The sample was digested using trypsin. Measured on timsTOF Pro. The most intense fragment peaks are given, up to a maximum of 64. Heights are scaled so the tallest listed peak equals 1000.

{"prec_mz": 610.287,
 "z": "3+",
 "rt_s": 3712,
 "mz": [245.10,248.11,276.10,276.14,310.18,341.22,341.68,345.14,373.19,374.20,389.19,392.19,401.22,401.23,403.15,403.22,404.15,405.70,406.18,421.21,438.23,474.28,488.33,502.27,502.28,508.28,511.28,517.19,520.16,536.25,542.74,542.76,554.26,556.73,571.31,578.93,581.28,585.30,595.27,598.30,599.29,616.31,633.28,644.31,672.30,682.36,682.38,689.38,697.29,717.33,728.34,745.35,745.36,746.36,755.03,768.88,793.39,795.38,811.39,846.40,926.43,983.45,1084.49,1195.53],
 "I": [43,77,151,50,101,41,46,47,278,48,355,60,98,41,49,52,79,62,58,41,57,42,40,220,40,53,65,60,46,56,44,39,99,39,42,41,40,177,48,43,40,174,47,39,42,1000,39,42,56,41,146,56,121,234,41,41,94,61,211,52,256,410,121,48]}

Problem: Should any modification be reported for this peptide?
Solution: Yes - propionamide on C2.

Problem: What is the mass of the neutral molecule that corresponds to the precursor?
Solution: 1827.839 Da, from (m/z − 1.00728) × 3.

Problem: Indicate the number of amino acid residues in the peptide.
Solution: Peptide length = 15 residues.

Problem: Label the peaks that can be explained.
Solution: y2 = 310.18, y3 = 438.23, y4 = 585.30, y5 = 682.36, y5^2 = 341.68, y6 = 811.39, y7 = 926.43, y8 = 983.45, y9 = 1084.49, y9^2 = 542.74, b2 = 276.10, b3 = 389.19, b4 = 502.27, b5 = 616.31, b6 = 745.35, b7 = 846.40, y3-NH3 = 421.21, y6-H2O = 793.39, y10-H2O = 1195.53, b5-H2O = 598.30, b5-NH3 = 599.29, b6-NH3 = 728.34, a2 = 248.11, internal LLN = 341.22, internal NET = 345.14, internal PFQ = 373.19, internal C[Propionamide]LL = 401.22, internal PFQY = 536.25

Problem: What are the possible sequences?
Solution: TC[Propionamide]LLNETGDEPFQYK (99%)

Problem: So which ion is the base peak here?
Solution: That peak, m/z 682.36, is y5: the last 5 residues (PFQYK), charge 1+.

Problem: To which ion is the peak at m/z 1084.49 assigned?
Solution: m/z 1084.49 is assigned as y9, that is, the last 9 residues (TGDEPFQYK), charge 1+.

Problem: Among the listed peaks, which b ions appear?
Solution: b2, b3, b4, b5, b6 and b7.

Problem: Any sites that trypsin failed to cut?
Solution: The peptide contains none.